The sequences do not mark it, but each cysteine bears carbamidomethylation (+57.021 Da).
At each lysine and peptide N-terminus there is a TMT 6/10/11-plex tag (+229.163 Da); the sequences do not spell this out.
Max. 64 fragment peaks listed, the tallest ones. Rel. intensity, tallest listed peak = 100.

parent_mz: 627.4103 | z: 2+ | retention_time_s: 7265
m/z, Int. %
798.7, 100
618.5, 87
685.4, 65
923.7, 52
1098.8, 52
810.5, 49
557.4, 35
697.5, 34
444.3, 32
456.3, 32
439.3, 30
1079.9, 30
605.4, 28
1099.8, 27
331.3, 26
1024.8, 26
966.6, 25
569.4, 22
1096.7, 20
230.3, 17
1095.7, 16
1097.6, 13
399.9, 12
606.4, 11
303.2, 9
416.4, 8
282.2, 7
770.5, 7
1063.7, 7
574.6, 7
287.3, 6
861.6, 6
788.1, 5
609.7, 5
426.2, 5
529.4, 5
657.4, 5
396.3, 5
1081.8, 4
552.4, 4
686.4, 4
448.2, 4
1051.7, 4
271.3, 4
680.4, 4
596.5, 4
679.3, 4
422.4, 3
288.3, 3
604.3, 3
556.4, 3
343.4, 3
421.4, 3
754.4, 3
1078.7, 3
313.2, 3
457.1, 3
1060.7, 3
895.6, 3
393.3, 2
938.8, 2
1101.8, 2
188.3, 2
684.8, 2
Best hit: TLLQLPALR
How sure: 0.99
PTMs: only the fixed ones | Elemental formula: C55[13C]4H105N14[15N]O14 | Calculated mass: 1252.8070 Da | Mass error: -0.8 ppm | Explained intensity: 67% | Cleavages seen: 8 of 8 | Source protein: E3 ubiquitin-protein ligase (PAPYR_3188, A0ABQ8UN07) | Protein's organism: Paratrimastix pyriformis | Order taken from the database: none
Matched peaks:
288.3 y2
456.3 y4
569.4 y5
697.5 y6
810.5 y7
923.7 y8
331.3 b1
444.3 b2
557.4 b3
685.4 b4
798.7 b5
895.6 b6
966.6 b7
1079.9 b8
271.3 y2-NH3
439.3 y4-NH3
552.4 y5-NH3
680.4 y6-NH3
426.2 b2-H2O
303.2 a1
416.4 a2
529.4 a3
657.4 a4
1051.7 a8
618.5 p-H2O(2+)
686.4 b4 13C

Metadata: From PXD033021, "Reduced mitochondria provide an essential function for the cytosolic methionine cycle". Sample species: Paratrimastix pyriformis. Experimental condition: material: cells; tmt channels: differential centrifugation subcellular fractions (LOPIT). The protein sample was treated with trypsin for digestion. Spectra from Orbitrap Fusion, fragmentation method CID. MS2 resolution: low (0.5 m/z tolerance).